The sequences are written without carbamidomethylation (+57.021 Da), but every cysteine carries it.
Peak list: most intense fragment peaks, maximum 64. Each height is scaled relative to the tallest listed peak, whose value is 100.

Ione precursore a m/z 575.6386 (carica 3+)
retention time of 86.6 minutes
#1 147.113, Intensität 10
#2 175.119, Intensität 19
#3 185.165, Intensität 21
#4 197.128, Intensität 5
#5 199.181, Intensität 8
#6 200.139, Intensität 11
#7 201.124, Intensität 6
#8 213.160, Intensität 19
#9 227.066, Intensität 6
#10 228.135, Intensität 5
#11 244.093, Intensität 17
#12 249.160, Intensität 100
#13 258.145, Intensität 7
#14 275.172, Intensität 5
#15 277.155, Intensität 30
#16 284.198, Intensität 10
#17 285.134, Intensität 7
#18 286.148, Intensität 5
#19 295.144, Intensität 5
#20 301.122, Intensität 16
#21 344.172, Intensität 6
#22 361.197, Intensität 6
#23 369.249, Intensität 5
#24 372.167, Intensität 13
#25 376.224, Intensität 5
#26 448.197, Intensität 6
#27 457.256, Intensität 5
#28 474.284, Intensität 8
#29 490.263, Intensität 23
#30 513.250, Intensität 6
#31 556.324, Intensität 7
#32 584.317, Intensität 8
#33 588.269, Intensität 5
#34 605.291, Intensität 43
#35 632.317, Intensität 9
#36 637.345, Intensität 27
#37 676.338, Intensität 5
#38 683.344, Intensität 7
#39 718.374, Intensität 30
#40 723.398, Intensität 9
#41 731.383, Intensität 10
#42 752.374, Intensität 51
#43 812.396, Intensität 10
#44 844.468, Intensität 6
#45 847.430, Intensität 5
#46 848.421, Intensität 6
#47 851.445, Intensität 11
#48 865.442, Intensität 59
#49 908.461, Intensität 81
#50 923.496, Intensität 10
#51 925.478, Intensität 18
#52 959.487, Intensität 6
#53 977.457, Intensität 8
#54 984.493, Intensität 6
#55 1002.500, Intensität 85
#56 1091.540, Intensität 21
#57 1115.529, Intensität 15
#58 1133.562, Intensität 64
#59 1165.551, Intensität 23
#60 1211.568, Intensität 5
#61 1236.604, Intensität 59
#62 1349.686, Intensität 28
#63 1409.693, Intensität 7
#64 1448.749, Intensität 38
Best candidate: YIVIAYHFLN[Deamidated]GASQK
Confidence in the match: almost certain, 99%
Mods: deamidation on N10
Molecular formula: C82H121N19O22
Calculated monoisotopic mass: 1723.8934 Da
Matched intensity: 55%
Protein match: MICOS complex subunit (g.16532, A0A1B6GI54)
Protein positions: 178-192
Residues the ladder does not order: Y1-I2, A5-Y6, G11-S13
Annotation: 249.16 = a2; 1002.50 = y9; 1236.60 = y11; 865.44 = y8; 605.29 = y6; 1448.75 = y13; 277.16 = b2; 718.37 = y7; 1349.69 = y12; 490.26 = y5; 185.17 = internal-IV-28; 213.16 = internal-IV; 244.09 = internal-N[Deamidated]GA; 372.17 = internal-AYH; 147.11 = y1; 284.20 = internal-VIA; 258.15 = y2-17; 285.13 = internal-HF; 848.42 = y8-17; 513.25 = internal-HFLN[Deamidated]; 984.49 = y9-18; 448.20 = internal-YHF; 847.43 = y8-18; 588.27 = y6-17; 376.22 = b3; 275.17 = y2

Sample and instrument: The sample: organism: Cuerna striata; material: spermatostyles (pooled from several males); extract: SDS-PAGE gel slice, in-gel tryptic digest; fraction: gel slice 4. Proteins were cut into peptides with trypsin. The mass spectrometer was Orbitrap Fusion Lumos.